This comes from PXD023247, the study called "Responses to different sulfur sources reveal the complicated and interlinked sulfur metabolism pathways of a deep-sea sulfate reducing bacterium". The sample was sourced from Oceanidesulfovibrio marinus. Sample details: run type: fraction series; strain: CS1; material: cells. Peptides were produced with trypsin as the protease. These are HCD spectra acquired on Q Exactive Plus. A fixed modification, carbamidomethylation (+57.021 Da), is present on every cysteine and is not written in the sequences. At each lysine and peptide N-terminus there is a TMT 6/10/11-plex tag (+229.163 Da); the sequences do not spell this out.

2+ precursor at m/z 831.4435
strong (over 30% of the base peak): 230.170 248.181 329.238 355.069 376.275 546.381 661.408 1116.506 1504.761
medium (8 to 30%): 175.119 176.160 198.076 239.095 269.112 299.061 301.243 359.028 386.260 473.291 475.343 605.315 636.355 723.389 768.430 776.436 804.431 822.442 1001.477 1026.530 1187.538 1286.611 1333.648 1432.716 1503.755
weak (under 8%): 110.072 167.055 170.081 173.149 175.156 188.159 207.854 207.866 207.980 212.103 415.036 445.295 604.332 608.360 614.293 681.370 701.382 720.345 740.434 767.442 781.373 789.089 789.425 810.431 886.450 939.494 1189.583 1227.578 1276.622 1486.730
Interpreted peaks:
376.275 → y1 +K
475.343 → y2 +V
546.381 → y3 +A
661.408 → y4 +D
776.436 → y5 +D
939.494 → y6 +Y
1026.530 → y7 +S
1189.583 → y8 +Y
1276.622 → y9 +S
1333.648 → y10 +G
329.238 → b1 +V
386.260 → b2 +G
473.291 → b3 +S
636.355 → b4 +Y
723.389 → b5 +S
886.450 → b6 +Y
1001.477 → b7 +D
1116.506 → b8 +D
1187.538 → b9 +A
1286.611 → b10 +V
301.243 → a1
445.295 → a3
608.360 → a4
822.442 → precursor-H2O^2
230.170 → tag ion
Putative peptide: VGSYSYDDAVK
Certainty: near certain, 99%
Chemical formula: C69[13C]8H118N14[15N]2O24 | Calculated mass: 1660.8714 Da | Precursor error: +0.6 ppm | Bonds covered: 10 of 10 | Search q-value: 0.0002 | Protein match: Lipoprotein (DQK91_17760, A0A6P1ZCC8) | Species: Oceanidesulfovibrio marinus | Stretches of unproven order: none